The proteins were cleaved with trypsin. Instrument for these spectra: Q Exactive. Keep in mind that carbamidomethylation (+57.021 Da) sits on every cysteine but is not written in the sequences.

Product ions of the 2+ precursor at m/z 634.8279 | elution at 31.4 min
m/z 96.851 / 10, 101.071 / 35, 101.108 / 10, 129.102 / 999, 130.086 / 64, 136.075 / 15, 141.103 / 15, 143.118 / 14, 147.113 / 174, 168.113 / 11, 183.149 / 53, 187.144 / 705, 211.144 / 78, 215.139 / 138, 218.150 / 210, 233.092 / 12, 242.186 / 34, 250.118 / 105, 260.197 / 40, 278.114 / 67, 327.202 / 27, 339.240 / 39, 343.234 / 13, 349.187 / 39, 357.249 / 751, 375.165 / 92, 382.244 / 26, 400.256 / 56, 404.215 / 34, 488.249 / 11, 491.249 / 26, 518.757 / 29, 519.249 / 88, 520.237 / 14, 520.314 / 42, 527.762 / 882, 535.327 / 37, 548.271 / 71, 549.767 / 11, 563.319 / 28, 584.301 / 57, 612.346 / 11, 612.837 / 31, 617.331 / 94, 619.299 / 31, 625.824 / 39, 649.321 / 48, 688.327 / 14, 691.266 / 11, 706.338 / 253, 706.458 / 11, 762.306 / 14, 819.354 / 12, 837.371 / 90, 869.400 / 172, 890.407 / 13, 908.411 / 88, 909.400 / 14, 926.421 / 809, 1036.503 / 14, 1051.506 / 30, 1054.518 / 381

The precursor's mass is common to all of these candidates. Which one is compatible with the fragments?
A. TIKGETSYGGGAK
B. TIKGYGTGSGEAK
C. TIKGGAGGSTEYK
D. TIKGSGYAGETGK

Option B.

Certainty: 99%
Peaks accounted for: Imm-K = 101.108; y1-H2O = 129.102; y1-NH3 = 130.086; Imm-Y = 136.075; y1 = 147.113; a2 = 187.144; b2 = 215.139; y2 = 218.150; int. IK = 242.186; int. GYG = 278.114; b3 = 343.234; int. KGY = 349.187; b4-H2O = 382.244; b4 = 400.256; y4 = 404.215; y5 = 491.249; y11-H2O²⁺ = 518.757; y11-NH3²⁺ = 519.249; y11²⁺ = 527.762; a5 = 535.327; y6 = 548.271; b5 = 563.319; y12²⁺ = 584.301; prec-H2O²⁺ = 625.824; y7 = 649.321; y8-H2O = 688.327; y8 = 706.338; y9 = 869.400; y10-H2O = 908.411; y10-NH3 = 909.400; y10 = 926.421; y11-H2O = 1036.503; b11 = 1051.506; y11 = 1054.518